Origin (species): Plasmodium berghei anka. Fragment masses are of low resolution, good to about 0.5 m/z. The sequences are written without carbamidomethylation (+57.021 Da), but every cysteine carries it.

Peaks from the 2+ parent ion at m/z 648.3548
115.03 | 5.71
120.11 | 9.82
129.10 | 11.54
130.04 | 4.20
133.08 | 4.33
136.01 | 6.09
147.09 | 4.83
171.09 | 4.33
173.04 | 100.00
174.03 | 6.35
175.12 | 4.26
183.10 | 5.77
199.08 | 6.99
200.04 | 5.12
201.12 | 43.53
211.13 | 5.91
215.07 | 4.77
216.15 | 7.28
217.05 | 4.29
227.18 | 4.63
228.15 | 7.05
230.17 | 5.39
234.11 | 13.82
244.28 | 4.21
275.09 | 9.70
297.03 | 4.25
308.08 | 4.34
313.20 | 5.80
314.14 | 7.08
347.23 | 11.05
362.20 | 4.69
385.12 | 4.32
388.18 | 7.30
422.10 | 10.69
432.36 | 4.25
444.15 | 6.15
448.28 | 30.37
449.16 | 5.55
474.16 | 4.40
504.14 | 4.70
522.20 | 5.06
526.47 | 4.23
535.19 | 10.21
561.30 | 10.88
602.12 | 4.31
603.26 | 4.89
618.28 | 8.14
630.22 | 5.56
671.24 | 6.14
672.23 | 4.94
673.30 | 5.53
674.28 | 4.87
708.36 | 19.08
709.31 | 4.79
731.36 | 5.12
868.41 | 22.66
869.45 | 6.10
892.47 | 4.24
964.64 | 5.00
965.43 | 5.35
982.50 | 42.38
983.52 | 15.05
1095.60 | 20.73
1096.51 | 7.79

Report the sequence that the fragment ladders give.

A neutral mass of 1294.695 Da follows from the precursor at m/z 648.3548 with charge 2+.

y-ion ladder, read starting at the C-terminus, from H2O plus a proton (19.018):
y1 147.09: +128.07 = K/Q
y2 234.11: +87.02 = S
y3 347.23: +113.12 = L/I
y4 448.28: +101.05 = T
y5 561.30: +113.02 = L/I
y6 708.36: +147.06 = F
y7 868.41: +160.05 = C(+57.02)
y8 982.50: +114.09 = N
y9 1095.60: +113.10 = L/I
MH+ exceeds the last y ion by 200.10, corresponding to tentatively A + E, or L/I + S, or T + V, order unknown

b series, N-terminal residue first, counted from a proton (1.007):
b2 201.12: +200.11 = tentatively A + E, or L/I + S, or T + V, order unknown
b3 314.14: +113.02 = L/I

Combined: <200.11>LNCFLTLS(K/Q). These steps give only the mass of each gap. L = Leu or Ile.

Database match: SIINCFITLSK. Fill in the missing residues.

200.11 = SI (calculated 200.116)
The whole peptide comes to 1294.696 Da, against 1294.695 measured.

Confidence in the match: 0.99
Fragment ions:
y1: 147.09
y2: 234.11
y3: 347.23
y4: 448.28
y5: 561.30
y6: 708.36
y7: 868.41
y8: 982.50
y9: 1095.60
b2: 201.12
b3: 314.14
y1-H2O: 129.10
y2-H2O: 216.15
y8-NH3: 965.43
b2-H2O: 183.10
a2: 173.04
imm(F): 120.11
y4 M+1: 449.16
y6 M+1: 709.31
y7 M+1: 869.45
y8 M+1: 983.52
y9 M+1: 1096.51